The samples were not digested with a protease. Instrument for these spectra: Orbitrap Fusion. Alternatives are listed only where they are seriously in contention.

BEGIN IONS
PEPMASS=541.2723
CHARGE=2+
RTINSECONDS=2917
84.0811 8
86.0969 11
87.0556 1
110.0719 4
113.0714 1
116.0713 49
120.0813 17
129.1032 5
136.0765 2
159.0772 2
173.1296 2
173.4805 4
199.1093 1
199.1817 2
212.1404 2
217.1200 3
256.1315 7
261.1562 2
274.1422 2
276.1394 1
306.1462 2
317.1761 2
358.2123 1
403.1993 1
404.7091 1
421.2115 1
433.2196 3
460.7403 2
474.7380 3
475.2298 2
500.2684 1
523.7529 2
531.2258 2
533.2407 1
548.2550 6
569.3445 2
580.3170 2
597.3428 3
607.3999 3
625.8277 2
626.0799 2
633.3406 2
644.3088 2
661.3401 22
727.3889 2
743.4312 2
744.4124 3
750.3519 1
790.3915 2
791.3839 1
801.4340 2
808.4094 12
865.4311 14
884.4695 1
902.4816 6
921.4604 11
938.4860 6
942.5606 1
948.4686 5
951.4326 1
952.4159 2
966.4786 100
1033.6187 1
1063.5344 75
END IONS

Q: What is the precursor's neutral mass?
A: 1080.530 Da, where the mass equals 2 times (m/z − 1.00728).

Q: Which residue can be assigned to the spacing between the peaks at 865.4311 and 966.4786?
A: The residue matching the gap of 101.0475 is threonine (T), residue mass 101.0477.

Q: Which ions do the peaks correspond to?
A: 966.4786 b9, 116.0713 y1, 661.3401 b6, 120.0813 imm(F), 865.4311 b8, 808.4094 b7, 86.0969 imm(L/I), 84.0811 imm(K-NH3), 256.1315 y3-H2O, 938.4860 a9, 902.4816 b9-CH4SO, 548.2550 b5, 948.4686 b9-H2O, 744.4124 b7-CH4SO, 474.7380 b9-H2O++, 597.3428 b6-CH4SO, 433.2196 b8++, 217.1200 y2, 801.4340 b8-CH4SO, 790.3915 b7-H2O, 159.0772 internal-AS, 531.2258 b5-NH3, 475.2298 b9-NH3++, 306.1462 internal-FGT, 212.1404 b2-CH4SO, 633.3406 a6, 644.3088 b6-NH3, 274.1422 y3, 276.1394 b2, 403.1993 y4-H2O, 199.1093 y2-H2O, 87.0556 imm(N), 791.3839 b7-NH3, 404.7091 b7++, 421.2115 y4

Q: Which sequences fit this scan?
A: KM[Oxidation]ASNIFGTP
Match probability: 0.99
Competing matches: -

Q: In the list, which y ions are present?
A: y1, y2, y3 and y4.